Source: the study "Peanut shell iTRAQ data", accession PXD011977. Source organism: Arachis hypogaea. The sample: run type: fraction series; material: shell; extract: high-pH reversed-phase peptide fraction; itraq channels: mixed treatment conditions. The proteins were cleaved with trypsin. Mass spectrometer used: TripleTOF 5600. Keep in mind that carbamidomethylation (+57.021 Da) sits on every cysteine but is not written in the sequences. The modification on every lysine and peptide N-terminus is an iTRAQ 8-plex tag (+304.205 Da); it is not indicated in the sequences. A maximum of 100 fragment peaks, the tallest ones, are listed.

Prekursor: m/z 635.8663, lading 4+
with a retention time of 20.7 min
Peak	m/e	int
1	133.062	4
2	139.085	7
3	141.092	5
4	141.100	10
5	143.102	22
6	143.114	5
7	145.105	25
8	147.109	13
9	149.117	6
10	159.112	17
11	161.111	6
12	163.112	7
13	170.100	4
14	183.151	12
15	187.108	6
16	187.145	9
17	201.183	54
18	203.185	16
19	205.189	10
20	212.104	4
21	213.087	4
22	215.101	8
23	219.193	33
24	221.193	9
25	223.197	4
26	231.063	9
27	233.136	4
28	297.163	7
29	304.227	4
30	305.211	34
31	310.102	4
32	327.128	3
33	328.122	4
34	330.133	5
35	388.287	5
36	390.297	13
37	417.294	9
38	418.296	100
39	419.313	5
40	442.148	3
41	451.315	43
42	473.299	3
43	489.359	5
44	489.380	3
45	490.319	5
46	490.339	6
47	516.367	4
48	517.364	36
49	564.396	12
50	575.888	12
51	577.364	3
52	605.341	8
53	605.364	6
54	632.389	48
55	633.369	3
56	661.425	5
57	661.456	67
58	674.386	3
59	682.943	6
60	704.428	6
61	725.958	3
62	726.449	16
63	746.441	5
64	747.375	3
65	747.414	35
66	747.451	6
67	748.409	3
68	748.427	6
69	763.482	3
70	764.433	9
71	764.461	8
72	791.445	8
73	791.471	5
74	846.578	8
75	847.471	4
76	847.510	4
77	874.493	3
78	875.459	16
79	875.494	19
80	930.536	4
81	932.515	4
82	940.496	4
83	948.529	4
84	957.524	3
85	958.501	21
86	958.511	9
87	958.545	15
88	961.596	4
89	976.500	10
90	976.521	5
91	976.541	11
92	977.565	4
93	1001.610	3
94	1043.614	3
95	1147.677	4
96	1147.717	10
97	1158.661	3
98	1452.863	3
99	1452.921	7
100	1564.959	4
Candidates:
#1 IVDDQTISVDGKPIK	high
Error: -24.7 ppm | Matched intensity: 45% | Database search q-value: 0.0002 | Neutral mass: 2539.436 Da | Order not fixed by the main ion series: V9-D10, G11-K12
Fragment annotation: {"b1+": 418.296, "y3+": 661.456, "b3+": 632.389, "y1+": 451.315, "b2+": 517.364, "b4+": 747.414, "tag ion": 305.211, "b5+": 875.494, "y8++": 726.449, "a1+": 390.297, "y5++": 575.888, "y2+": 564.396, "b6-H2O+": 958.511, "b4+ iso1": 748.427, "int. VDGK": 704.428, "y7++": 682.943, "int. VDD": 330.133, "b6+": 976.521, "y9+": 1564.959, "a5+": 847.471, "prec+++": 847.510, "a6+": 948.529, "b4+ iso1": 748.409, "a2+": 489.380}